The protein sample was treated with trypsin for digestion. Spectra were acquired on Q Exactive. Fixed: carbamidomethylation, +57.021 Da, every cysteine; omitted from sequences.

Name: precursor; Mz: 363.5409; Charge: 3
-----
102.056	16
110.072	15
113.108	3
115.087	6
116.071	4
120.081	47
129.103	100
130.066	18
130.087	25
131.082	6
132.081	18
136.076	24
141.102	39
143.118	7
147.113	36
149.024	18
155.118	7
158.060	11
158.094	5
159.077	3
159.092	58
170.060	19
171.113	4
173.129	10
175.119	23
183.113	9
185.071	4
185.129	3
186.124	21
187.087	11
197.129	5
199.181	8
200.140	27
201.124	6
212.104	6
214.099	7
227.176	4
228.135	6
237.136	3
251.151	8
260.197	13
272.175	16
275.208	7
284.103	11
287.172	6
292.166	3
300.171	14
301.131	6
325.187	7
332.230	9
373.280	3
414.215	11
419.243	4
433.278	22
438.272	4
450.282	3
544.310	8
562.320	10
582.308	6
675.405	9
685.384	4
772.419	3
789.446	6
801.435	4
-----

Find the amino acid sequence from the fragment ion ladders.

The precursor at m/z 363.5409, charge 3+, has a neutral mass of 1087.601 Da.

y ions in order from the C-terminus, measured from water plus a proton (19.018):
y1 147.113: +128.095 = K
y2 275.208: +128.095 = K
y3 332.230: +57.022 = G
y4 433.278: +101.048 = T
y5 562.320: +129.042 = E
y6 675.405: +113.085 = L/I
y7 789.446: +114.041 = N
End of the y ladder to MH+: 299.16 = a gap consistent with L/I + W

From the N-terminus, the b series, with one proton (1.007) as its origin:
b2 300.171: +299.164 = a gap consistent with L/I + W
b3 414.215: +114.044 = N

These singly charged ions give only part of the sequence: (299.164 Da)NLETGKK. Any L could be I.

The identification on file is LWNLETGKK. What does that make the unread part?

- LW: calculated 299.163, observed 299.164
Its calculated mass is 1087.603 Da, and the precursor gives 1087.601.

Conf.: 99%
Assignments:
m/z 129.103: y1-H2O
m/z 159.092: imm W
m/z 147.113: y1
m/z 130.087: y1-NH3
m/z 433.278: y4
m/z 102.056: imm E
m/z 272.175: a2
m/z 300.171: b2
m/z 414.215: b3
m/z 562.320: y5
m/z 675.405: y6
m/z 332.230: y3
m/z 544.310: y5-H2O
m/z 275.208: y2
m/z 287.172: TGK internal
m/z 789.446: y7
m/z 772.419: y7-NH3